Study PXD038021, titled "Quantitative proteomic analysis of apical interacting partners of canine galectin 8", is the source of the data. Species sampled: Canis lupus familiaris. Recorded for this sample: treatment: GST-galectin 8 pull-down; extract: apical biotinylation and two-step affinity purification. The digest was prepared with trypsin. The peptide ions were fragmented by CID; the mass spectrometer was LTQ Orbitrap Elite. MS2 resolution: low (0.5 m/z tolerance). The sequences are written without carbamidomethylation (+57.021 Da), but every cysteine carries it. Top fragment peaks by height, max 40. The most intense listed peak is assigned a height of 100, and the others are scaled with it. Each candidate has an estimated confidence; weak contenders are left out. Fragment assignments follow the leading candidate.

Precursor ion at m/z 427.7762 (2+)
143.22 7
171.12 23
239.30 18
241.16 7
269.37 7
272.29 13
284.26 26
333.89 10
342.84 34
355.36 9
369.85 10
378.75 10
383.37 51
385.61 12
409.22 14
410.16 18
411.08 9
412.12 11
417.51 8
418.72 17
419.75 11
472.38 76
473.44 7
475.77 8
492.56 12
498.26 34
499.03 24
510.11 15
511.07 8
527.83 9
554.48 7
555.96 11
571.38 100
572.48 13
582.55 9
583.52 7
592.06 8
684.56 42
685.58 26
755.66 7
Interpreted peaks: 272.29 y2, 472.38 y4, 571.38 y5, 684.56 y6, 342.84 y6^2+, 171.12 b2, 284.26 b3, 383.37 b4, 554.48 y5-NH3, 143.22 a2, 355.36 a4, 418.72 p-H2O^2+, 473.44 y4 M+1, 572.48 y5 M+1
Candidates:
  GLLVISPR | 98%
Modified residues: none
Elemental formula: C39H71N11O10
Calculated monoisotopic mass: 853.5385 Da
Intensity explained: 57%
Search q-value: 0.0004
Measured neutral mass: 853.538 Da